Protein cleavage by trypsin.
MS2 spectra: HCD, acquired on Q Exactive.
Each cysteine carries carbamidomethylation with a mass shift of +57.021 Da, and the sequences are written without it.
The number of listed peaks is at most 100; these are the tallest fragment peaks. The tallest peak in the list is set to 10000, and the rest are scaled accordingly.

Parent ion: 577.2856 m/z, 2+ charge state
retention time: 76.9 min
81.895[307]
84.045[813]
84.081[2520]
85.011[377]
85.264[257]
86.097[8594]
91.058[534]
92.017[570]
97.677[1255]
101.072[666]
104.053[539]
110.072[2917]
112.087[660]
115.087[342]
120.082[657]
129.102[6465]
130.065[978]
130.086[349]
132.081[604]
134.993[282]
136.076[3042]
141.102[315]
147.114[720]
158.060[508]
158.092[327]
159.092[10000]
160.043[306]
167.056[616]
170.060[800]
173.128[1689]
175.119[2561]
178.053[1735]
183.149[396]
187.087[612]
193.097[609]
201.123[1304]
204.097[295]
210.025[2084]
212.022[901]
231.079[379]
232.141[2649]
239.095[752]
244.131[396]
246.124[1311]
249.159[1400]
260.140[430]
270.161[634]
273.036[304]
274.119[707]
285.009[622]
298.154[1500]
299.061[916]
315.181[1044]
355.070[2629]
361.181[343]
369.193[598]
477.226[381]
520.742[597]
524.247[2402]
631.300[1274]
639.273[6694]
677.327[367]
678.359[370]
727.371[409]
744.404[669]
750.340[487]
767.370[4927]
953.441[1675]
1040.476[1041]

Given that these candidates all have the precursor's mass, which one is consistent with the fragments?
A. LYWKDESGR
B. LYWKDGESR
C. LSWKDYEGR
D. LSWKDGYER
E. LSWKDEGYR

Best fit: C
The b and y ions that match come to 4 for A, 3 for B, 11 for C, 9 for D and 9 for E.

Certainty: 99%
Identified fragments:
y1 175.12
y2 232.14
y3 361.18
y4 524.25
y5 639.27
y6 767.37
y7 953.44
y7 2+ 477.23
y8 1040.48
y8 2+ 520.74
b2 201.12
y1-NH3 158.09
y6-NH3 750.34
b3-H2O 369.19
a2 173.13
int(KD) 244.13
int(SW-CO) 246.12
int(SW) 274.12
int(WK) 315.18
imm. E-H2O 84.05
imm. K-NH3 84.08
imm. L/I 86.10
imm. R-NH3 112.09
imm. Y 136.08
imm. W 159.09